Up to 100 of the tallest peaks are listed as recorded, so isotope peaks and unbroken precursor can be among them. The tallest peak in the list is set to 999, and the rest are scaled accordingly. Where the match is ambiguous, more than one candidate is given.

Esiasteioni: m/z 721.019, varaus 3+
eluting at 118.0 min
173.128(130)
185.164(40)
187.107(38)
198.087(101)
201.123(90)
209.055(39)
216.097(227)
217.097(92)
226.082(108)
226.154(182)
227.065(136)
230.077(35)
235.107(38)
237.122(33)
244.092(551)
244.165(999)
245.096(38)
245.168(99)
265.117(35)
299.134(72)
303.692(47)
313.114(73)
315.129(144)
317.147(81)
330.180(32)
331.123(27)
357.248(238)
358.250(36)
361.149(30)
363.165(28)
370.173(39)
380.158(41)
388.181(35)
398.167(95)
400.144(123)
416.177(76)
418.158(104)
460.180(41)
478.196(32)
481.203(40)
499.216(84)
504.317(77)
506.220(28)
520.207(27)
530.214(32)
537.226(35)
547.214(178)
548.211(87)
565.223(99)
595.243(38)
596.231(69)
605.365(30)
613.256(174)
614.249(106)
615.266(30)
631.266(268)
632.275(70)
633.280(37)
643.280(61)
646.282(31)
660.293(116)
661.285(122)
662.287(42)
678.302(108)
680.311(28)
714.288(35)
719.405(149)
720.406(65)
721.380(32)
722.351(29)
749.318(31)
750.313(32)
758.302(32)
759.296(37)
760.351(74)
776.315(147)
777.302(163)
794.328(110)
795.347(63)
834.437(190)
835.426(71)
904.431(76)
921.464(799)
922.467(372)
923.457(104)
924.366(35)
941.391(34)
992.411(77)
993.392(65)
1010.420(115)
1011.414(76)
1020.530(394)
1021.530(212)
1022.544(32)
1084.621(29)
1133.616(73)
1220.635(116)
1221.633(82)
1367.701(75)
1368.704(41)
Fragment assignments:
- 244.165: y2 +PK
- 357.248: y3 +L
- 504.317: y4 +F
- 605.365: y5 +T
- 719.405: y6 +N
- 834.437: y7 +D
- 921.464: y8 +S
- 1020.530: y9 +V
- 1133.616: y10 +L
- 1220.635: y11 +S
- 1367.701: y12 +F
- 244.092: b2 +DQ
- 315.129: b3 +A
- 416.177: b4 +T
- 530.214: b5 +N
- 631.266: b6 +T
- 794.328: b7 +Y
- 941.391: b8 +F
- 226.154: y2-H2O
- 904.431: y8-NH3
- 226.082: b2-H2O
- 227.065: b2-NH3
- 398.167: b4-H2O
- 613.256: b6-H2O
- 776.315: b7-H2O
- 777.302: b7-NH3
- 924.366: b8-NH3
- 1010.420: b9-H2O
- 216.097: a2
- 388.181: a4
- 173.128: int(SL-CO)
- 187.107: int(VS)
- 201.123: int(SL)
- 217.097: int(FS-H2O)
- 230.077: int(DN)
- 235.107: int(FS)
- 237.122: int(TY-CO)
- 265.117: int(TY)
- 299.134: int(TNT-H2O)
- 313.114: int(DNT-H2O)
- 317.147: int(TNT)
- 331.123: int(DNT)
- 363.165: int(NTF)
- 418.158: int(SDNT)
- 499.216: int(TYFS)
- 245.096: b2 13C
- 245.168: y2 13C
- 358.250: y3 13C
- 720.406: y6 13C
- 922.467: y8 13C
- 1011.414: b9-H2O 13C
- 1021.530: y9 13C
- 1221.633: y11 13C
- 1368.704: y12 13C
Matches:
1. DQATNTYFSLVSDNTFLPK	99%
Modifications: none
Molecular formula: C97H145N23O33
Share of listed intensity explained: 75%
Taxon: Streptococcus mutans
Neutral mass: 2160.035 Da
Order not shown by the fragments: D1-Q2, P18-K19

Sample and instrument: Organism of origin: Streptococcus mutans serotype C. Sample conditions: material: cytoplasmic membrane; medium: Terleckyj defined medium; genotype: sfp deletion. Digested with trypsin. Mass spectrometer used: Q Exactive HF.